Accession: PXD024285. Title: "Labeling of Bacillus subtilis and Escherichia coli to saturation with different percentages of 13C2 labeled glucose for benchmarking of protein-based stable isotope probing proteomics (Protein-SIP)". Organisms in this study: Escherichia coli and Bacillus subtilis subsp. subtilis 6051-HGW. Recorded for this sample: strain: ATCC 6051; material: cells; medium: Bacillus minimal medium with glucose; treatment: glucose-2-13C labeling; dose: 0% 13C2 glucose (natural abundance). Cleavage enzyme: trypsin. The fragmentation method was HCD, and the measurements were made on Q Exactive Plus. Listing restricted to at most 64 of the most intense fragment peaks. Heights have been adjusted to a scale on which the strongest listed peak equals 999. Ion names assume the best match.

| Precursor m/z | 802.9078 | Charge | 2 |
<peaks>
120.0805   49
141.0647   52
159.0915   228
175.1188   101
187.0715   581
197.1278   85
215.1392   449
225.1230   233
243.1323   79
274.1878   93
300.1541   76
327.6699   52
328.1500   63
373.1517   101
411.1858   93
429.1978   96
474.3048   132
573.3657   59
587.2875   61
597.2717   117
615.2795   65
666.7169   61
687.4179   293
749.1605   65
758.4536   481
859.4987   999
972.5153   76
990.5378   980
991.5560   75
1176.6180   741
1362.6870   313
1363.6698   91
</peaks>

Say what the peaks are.
* 175.1188 = y1+
* 274.1878 = y2+
* 474.3048 = y4+
* 573.3657 = y5+
* 687.4179 = y6+
* 758.4536 = y7+
* 859.4987 = y8+
* 990.5378 = y9+
* 1176.6180 = y10+
* 1362.6870 = y12+
* 243.1323 = b2+
* 300.1541 = b3+
* 429.1978 = b4+
* 615.2795 = b5+
* 972.5153 = y9-H2O+
* 225.1230 = b2-H2O+
* 411.1858 = b4-H2O+
* 597.2717 = b5-H2O+
* 215.1392 = a2+
* 187.0715 = internal GE
* 373.1517 = internal GEW
* 159.0915 = immonium W

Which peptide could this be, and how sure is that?
1) ELGEWMTANVTVVR (prob. 99%)